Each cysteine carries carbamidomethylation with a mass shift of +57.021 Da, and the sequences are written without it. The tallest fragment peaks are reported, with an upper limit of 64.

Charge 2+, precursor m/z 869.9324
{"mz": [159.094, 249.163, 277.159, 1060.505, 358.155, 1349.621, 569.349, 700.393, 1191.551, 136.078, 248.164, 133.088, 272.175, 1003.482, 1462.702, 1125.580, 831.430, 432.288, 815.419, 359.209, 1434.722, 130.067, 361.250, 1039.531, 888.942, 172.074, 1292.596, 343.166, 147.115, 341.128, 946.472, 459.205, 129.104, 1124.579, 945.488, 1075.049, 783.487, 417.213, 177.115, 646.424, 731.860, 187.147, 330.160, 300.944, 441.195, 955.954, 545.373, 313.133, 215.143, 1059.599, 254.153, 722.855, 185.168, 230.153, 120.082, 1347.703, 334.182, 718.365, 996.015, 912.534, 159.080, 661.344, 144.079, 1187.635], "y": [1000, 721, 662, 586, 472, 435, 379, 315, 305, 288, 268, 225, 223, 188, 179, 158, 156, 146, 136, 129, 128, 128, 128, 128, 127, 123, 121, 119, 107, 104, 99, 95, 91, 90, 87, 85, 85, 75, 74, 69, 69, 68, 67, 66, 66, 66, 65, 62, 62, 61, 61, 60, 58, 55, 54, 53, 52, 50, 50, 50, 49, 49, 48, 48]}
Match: YIIGTMGGMDMPLSPR, probability 99%
Modifications: none; Chemical formula: C75H123N19O22S3; Calculated monoisotopic mass: 1737.8252 Da; Mass error: +14.4 ppm; Bonds covered: 12 of 15; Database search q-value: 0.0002; Residues the ladder does not order: Y1-I2, P12-L13, P15-R16
Peaks accounted for: 136.08 is Imm-Y, 159.08 is GT internal, 249.16 is a2, 272.18 is y2, 277.16 is b2, 359.21 is y3, 569.35 is y5, 661.34 is b6-H2O, 700.39 is y6, 718.37 is b7-H2O, 722.86 is y14-H2O²⁺, 731.86 is y14²⁺, 815.42 is y7, 946.47 is y8, 1003.48 is y9, 1060.51 is y10, 1191.55 is y11, 1292.60 is y12, 1349.62 is y13, 1462.70 is y14
Likely co-fragmented peptide: NGWTASTIDGGLSCQFEHTLAITK (3+, m/z 869.77): 147.12 is y1, 172.07 is b2, 248.16 is y2, 358.16 is b3, 361.25 is y3, 432.29 is y4, 459.21 is b4, 545.37 is y5, 646.42 is y6, 783.49 is y7, 912.53 is y8, 1059.60 is y9, 1434.72 is y12

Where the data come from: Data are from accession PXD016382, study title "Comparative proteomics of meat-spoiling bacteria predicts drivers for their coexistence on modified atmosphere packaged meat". The sample: material: bacterial cells; medium: meat simulation medium; time: exponential growth phase. Digestion: trypsin. Measured on Q Exactive HF-X (HCD).